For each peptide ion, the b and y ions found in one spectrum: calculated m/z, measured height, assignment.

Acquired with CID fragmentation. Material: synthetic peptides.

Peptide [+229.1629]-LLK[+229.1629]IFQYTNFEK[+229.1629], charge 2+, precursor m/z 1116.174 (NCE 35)
343.254 [6.0] [b1]
376.276 [38.0] [y1]
456.338 [13.0] [b2]
505.318 [14.0] [y2]
601.407 [2.0] [b6++]
652.387 [25.0] [y3]
653.337 [2.0] [y8++]
682.939 [7.0] [b7++]
733.463 [3.0] [b8++]
766.430 [30.0] [y4]
790.484 [10.0] [b9++]
813.596 [98.0] [b3]
864.018 [9.0] [b10++]
867.477 [51.0] [y5]
888.508 [32.0] [y10++]
926.680 [63.0] [b4]
928.540 [16.0] [b11++]
945.050 [53.0] [y11++]
1030.541 [61.0] [y6]
1073.749 [50.0] [b5]
1158.599 [39.0] [y7]
1201.807 [61.0] [b6]
1305.668 [100.0] [y8]
1364.871 [37.0] [b7]
1418.752 [73.0] [y9]
1465.918 [25.0] [b8]
1579.961 [26.0] [b9]
1727.030 [19.0] [b10]
1776.010 [18.0] [y10]
1856.072 [47.0] [b11]
1889.094 [12.0] [y11]

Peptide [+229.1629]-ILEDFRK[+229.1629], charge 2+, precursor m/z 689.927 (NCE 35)
343.254 [15.0] [b1]
376.276 [23.0] [y1]
397.740 [2.0] [y4++]
456.338 [8.0] [b2]
502.292 [2.0] [b6++]
518.803 [2.0] [y6++]
532.377 [2.0] [y2]
585.381 [18.0] [b3]
679.445 [86.0] [y3]
700.408 [100.0] [b4]
794.472 [11.0] [y4]
847.476 [3.0] [b5]
923.515 [6.0] [y5]
1003.577 [12.0] [b6]
1036.599 [15.0] [y6]

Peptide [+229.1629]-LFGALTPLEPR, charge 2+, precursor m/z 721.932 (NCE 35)
272.172 [77.0] [y2]
343.254 [28.0] [b1]
490.323 [21.0] [b2]
547.344 [11.0] [b3]
611.351 [27.0] [y5]
618.381 [28.0] [b4]
712.399 [21.0] [y6]
731.465 [25.0] [b5]
825.483 [14.0] [y7]
832.513 [62.0] [b6]
896.520 [8.0] [y8]
953.541 [34.0] [y9]
1042.650 [10.0] [b8]
1100.610 [57.0] [y10]
1171.692 [100.0] [b9]
1268.745 [2.0] [b10]

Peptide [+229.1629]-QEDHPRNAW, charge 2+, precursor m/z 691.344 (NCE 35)
358.229 [4.0] [b1]
487.271 [6.0] [b2]
496.759 [4.0] [b6++]
546.278 [4.0] [y4]
553.781 [4.0] [b7++]
589.299 [8.0] [b8++]
602.298 [100.0] [b3]
643.331 [11.0] [y5]
739.357 [10.0] [b4]
780.390 [89.0] [y6]
895.417 [3.0] [y7]
1024.459 [3.0] [y8]

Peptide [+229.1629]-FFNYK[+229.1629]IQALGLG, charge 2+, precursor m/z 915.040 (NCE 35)
359.229 [1.0] [y4]
377.239 [20.0] [b1]
524.307 [2.0] [b2]
558.325 [1.0] [y6]
636.381 [9.0] [b6++]
638.350 [4.0] [b3]
653.390 [24.0] [y10++]
671.409 [1.0] [y7]
700.411 [53.0] [b7++]
726.924 [6.0] [y11++]
735.929 [72.0] [b8++]
792.471 [80.0] [b9++]
801.413 [7.0] [b4]
820.982 [100.0] [b10++]
877.524 [84.0] [b11++]
1028.667 [4.0] [y8]
1158.671 [8.0] [b5]
1191.730 [3.0] [y9]
1271.755 [6.0] [b6]
1305.773 [4.0] [y10]
1399.814 [4.0] [b7]
1452.841 [6.0] [y11]
1470.851 [2.0] [b8]

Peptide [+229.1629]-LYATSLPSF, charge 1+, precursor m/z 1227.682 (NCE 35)
343.254 [1.0] [b1]
506.318 [13.0] [b2]
577.355 [16.0] [b3]
678.402 [23.0] [b4]
765.434 [57.0] [b5]
878.518 [100.0] [b6]
975.571 [3.0] [b7]
1062.603 [9.0] [b8]

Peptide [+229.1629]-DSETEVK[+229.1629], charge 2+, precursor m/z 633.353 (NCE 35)
345.197 [36.4] [b1]
376.276 [65.9] [y1]
417.742 [4.5] [y5++]
432.229 [13.6] [b2]
461.258 [4.5] [y6++]
475.344 [100.0] [y2]
561.272 [52.3] [b3]
604.387 [45.5] [y3]
662.319 [13.6] [b4]
705.434 [45.5] [y4]
791.362 [54.5] [b5]
834.477 [15.9] [y5]
890.430 [22.7] [b6]
921.509 [29.5] [y6]

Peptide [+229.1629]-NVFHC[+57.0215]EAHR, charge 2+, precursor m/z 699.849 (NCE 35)
312.178 [6.6] [y2]
344.213 [80.3] [b1]
383.215 [59.0] [y3]
405.177 [3.3] [y6++]
443.282 [63.9] [b2]
444.223 [19.7] [b5++]
478.711 [13.1] [y7++]
508.745 [8.2] [b6++]
512.258 [11.5] [y4]
528.246 [21.3] [y8++]
544.263 [32.8] [b7++]
590.350 [68.8] [b3]
612.793 [36.1] [b8++]
672.288 [68.8] [y5]
727.409 [47.5] [b4]
809.347 [62.3] [y6]
887.440 [18.0] [b5]
956.416 [100.0] [y7]
1016.482 [73.8] [b6]
1055.484 [41.0] [y8]
1087.519 [52.4] [b7]
1224.578 [78.7] [b8]

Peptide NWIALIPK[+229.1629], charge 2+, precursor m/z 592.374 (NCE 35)
301.130 [4.0] [b2]
376.276 [10.0] [y1]
385.771 [2.0] [y5++]
414.214 [11.0] [b3]
442.313 [5.0] [y6++]
473.328 [100.0] [y2]
485.251 [8.0] [b4]
586.413 [6.0] [y3]
598.335 [7.0] [b5]
699.497 [6.0] [y4]
711.419 [56.0] [b6]
770.534 [12.0] [y5]
808.472 [1.0] [b7]
883.618 [5.0] [y6]

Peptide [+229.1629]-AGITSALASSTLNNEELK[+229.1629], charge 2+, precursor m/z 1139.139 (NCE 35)
358.229 [15.0] [b2]
376.276 [22.0] [y1]
471.313 [30.0] [b3]
489.360 [27.0] [y2]
572.361 [24.0] [b4]
618.402 [28.0] [y3]
659.393 [38.0] [b5]
730.430 [78.0] [b6]
747.445 [13.0] [y4]
809.946 [1.0] [y13++]
843.514 [100.0] [b7]
861.488 [23.0] [y5]
914.551 [88.0] [b8]
975.531 [44.0] [y6]
1001.583 [39.0] [b9]
1088.615 [44.0] [y7]
1189.663 [42.0] [y8]
1276.695 [48.0] [y9]
1302.747 [9.0] [b12]
1363.727 [90.0] [y10]
1416.790 [21.0] [b13]
1434.764 [81.0] [y11]
1530.833 [13.0] [b14]
1547.848 [40.0] [y12]
1618.885 [18.0] [y13]
1659.875 [16.0] [b15]
1705.917 [18.0] [y14]
1788.918 [22.0] [b16]
1806.965 [25.0] [y15]
1902.002 [15.0] [b17]
1920.049 [4.0] [y16]
1977.070 [7.0] [y17]

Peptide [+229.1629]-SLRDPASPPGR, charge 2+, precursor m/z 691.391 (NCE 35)
426.246 [9.0] [y4]
430.286 [2.0] [b2]
478.772 [1.0] [b7++]
513.278 [3.0] [y5]
527.298 [2.0] [b8++]
533.294 [2.0] [y10++]
586.387 [8.0] [b3]
604.335 [8.0] [b10++]
681.368 [97.0] [y7]
701.414 [100.0] [b4]
796.395 [5.0] [y8]
869.504 [1.0] [b6]
956.536 [7.0] [b7]
1207.663 [4.0] [b10]

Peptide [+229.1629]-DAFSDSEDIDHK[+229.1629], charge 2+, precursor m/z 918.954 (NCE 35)
345.197 [28.0] [b1]
376.276 [28.0] [y1]
416.234 [17.3] [b2]
513.335 [100.0] [y2]
536.777 [2.7] [y7++]
563.303 [17.3] [b3]
628.362 [6.7] [y3]
650.335 [8.0] [b4]
731.320 [2.7] [b11++]
741.446 [32.0] [y4]
746.859 [36.0] [y11++]
765.362 [68.0] [b5]
852.394 [9.3] [b6]
856.473 [45.3] [y5]
981.436 [8.0] [b7]
985.515 [4.0] [y6]
1072.547 [48.0] [y7]
1096.463 [42.7] [b8]
1187.574 [5.3] [y8]
1209.547 [9.3] [b9]
1274.606 [6.7] [y9]
1324.574 [96.0] [b10]
1421.675 [4.0] [y10]
1461.633 [8.0] [b11]
1492.712 [20.0] [y11]

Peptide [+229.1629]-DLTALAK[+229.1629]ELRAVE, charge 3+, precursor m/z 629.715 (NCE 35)
247.129 [2.0] [y2]
345.197 [11.0] [b1]
458.281 [4.0] [b2]
474.267 [5.0] [y4]
537.329 [3.0] [y7++]
559.329 [11.0] [b3]
572.848 [21.0] [y8++]
586.376 [63.0] [b7++]
587.351 [73.0] [y5]
650.897 [100.0] [b8++]
664.909 [12.0] [y10++]
707.440 [23.0] [b9++]
715.432 [17.0] [y11++]
716.394 [5.0] [y6]
743.450 [8.0] [b5]
771.974 [22.0] [y12++]
785.490 [1.0] [b10++]
814.487 [3.0] [b6]
821.009 [4.0] [b11++]
1073.652 [1.0] [y7]
1144.689 [6.0] [y8]
1257.773 [3.0] [y9]

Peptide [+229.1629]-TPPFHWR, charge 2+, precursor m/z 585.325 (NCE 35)
175.119 [4.0] [y1]
331.218 [34.0] [b1]
361.198 [4.0] [y2]
371.693 [3.0] [y5++]
405.229 [16.0] [b5++]
420.219 [12.0] [y6++]
428.271 [1.0] [b2]
498.257 [11.0] [y3]
645.326 [3.0] [y4]
672.392 [14.0] [b4]
742.378 [7.0] [y5]
809.451 [15.0] [b5]
839.431 [100.0] [y6]
995.530 [8.0] [b6]